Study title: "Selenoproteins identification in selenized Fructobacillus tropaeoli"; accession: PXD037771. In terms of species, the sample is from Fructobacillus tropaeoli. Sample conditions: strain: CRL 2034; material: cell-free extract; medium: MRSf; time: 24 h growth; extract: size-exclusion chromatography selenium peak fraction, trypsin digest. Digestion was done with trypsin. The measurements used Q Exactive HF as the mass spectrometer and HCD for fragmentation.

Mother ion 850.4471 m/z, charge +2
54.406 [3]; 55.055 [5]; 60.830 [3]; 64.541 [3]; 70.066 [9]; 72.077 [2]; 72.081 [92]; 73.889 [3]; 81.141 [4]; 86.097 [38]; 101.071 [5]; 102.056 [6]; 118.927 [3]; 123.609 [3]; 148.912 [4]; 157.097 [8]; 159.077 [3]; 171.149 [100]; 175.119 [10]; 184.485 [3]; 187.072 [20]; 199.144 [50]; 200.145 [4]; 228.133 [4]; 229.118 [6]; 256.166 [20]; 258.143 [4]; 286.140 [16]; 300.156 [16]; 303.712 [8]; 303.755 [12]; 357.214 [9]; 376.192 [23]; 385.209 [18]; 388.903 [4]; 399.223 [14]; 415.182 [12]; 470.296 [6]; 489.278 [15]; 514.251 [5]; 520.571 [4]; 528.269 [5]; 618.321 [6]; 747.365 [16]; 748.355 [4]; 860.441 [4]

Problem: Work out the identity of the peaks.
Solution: 175.119 y1 +R, 376.192 y3 +SN, 489.278 y4 +L, 618.321 y5 +E, 747.365 y6 +E, 860.441 y7 +I, 199.144 b2 +VV, 256.166 b3 +G, 385.209 b4 +E, 171.149 a2, 357.214 a4, 157.097 int VG, 159.077 int GE-CO, 187.072 int GE, 228.133 int LN, 229.118 int LD, 286.140 int VGE, 300.156 int GEL, 399.223 int VGEL, 415.182 int GELD, 72.081 V immonium, 86.097 L/I immonium, 102.056 E immonium

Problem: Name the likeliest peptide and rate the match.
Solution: VVGELDLNIEELSNR (high, 99%)

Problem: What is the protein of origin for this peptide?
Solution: Phosphoglycerate dehydrogenase or related dehydrogenase (SerA) (R53137_KAKDMLNK_00279, A0ABN9YP68), residues 333 to 347; number of other genes with the same peptide: 1.

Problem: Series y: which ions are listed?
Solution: y1, y3, y4, y5, y6 and y7.

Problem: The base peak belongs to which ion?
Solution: The signal at m/z 171.149 is annotated a2: the first 2 residues (VV), charge 1+, minus CO.

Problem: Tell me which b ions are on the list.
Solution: b2, b3 and b4.